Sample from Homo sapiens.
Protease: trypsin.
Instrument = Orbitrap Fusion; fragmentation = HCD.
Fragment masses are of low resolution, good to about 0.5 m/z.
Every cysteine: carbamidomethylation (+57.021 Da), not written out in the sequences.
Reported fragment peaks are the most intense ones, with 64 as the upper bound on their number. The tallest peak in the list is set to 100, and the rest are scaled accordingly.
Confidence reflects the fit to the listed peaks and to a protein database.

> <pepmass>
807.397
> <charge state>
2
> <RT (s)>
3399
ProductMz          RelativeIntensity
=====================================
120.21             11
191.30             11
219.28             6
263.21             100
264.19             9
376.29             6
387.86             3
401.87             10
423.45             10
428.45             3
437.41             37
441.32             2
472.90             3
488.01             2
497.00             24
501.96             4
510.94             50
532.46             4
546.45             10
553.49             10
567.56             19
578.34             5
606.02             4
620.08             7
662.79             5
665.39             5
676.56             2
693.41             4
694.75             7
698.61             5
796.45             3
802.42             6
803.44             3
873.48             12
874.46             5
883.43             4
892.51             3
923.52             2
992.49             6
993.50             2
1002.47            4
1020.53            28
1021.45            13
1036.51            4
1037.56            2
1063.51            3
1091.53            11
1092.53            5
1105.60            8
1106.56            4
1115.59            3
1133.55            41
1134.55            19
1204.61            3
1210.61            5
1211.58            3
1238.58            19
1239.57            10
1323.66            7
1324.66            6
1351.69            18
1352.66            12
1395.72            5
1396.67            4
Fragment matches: 219.28 -> b2, 263.21 -> y2, 376.29 -> y3, 510.94 -> b10(2+), 546.45 -> b11(2+), 698.61 -> y13(2+), 796.45 -> b8, 883.43 -> b9, 992.49 -> a10, 1002.47 -> b10-18, 1020.53 -> b10, 1021.45 -> b10 13C, 1063.51 -> a11, 1091.53 -> b11, 1092.53 -> b11 13C, 1210.61 -> a12, 1238.58 -> b12, 1239.57 -> b12 13C, 1323.66 -> a13, 1351.69 -> b13, 1352.66 -> b13 13C, 1395.72 -> y13, 1396.67 -> y13 13C
Sequence: FAPGSAQHSHAFLPF - almost certain
Modified residues: none
Molecular formula: C77H104N20O19
Theoretical neutral mass: 1612.7787 Da
Cleavages seen: 7 of 14
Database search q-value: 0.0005
Neutral mass: 1612.779 Da